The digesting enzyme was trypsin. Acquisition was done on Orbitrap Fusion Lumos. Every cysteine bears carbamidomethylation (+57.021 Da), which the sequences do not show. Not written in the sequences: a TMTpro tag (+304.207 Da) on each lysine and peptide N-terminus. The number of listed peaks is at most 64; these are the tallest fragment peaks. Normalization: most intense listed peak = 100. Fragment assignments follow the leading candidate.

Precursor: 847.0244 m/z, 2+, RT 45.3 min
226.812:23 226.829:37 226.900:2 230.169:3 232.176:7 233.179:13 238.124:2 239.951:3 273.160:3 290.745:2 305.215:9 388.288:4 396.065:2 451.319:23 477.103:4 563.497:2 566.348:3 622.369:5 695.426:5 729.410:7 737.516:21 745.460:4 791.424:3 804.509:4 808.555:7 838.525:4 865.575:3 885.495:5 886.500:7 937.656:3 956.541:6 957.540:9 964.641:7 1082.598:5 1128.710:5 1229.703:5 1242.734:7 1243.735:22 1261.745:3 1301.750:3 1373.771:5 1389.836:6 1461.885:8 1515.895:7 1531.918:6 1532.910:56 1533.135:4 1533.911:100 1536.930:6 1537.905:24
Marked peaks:
451.319 → y1
566.348 → y2
729.410 → y3
885.495 → y5
956.541 → y6
737.516 → b1
808.555 → b2
865.575 → b3
964.641 → b4
1242.734 → b6
305.215 → whole tag
Best candidate: KAGVYDK, high
Modified residues: only the fixed ones | Formula: C59[13C]21H132N12[15N]6O20 | Error: -2.9 ppm | Share of listed intensity explained: 19% | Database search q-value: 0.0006